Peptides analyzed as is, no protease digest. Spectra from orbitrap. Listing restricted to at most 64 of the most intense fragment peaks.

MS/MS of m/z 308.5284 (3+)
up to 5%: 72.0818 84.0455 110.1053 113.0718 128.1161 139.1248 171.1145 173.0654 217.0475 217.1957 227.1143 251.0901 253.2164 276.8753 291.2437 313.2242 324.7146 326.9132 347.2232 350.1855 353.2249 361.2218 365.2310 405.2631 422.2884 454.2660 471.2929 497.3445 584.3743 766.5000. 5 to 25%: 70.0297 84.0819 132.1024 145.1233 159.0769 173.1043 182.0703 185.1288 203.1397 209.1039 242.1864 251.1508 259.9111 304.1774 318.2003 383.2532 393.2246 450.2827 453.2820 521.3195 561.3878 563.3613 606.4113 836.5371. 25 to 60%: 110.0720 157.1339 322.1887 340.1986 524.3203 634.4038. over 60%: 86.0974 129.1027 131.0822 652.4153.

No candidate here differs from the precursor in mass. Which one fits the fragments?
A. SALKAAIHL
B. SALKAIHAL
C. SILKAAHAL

Best fit: B

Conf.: 99%
Identified fragments: imm K-NH3 = 84.0819; imm L/I = 86.0974; imm H = 110.0720; a2 = 131.0822; y1 = 132.1024; b2 = 159.0769; y2-H2O = 185.1288; y2 = 203.1397; int. HA = 209.1039; int. LK = 242.1864; int. IH = 251.1508; int. ALK = 313.2242; y6-NH3++ = 318.2003; y3-H2O = 322.1887; y3 = 340.1986; b7++ = 361.2218; y7++ = 383.2532; int. AIHA = 393.2246; int. KAIH = 450.2827; y4 = 453.2820; b5-NH3 = 454.2660; b5 = 471.2929; y5 = 524.3203; b6 = 584.3743; y6 = 652.4153; y8 = 836.5371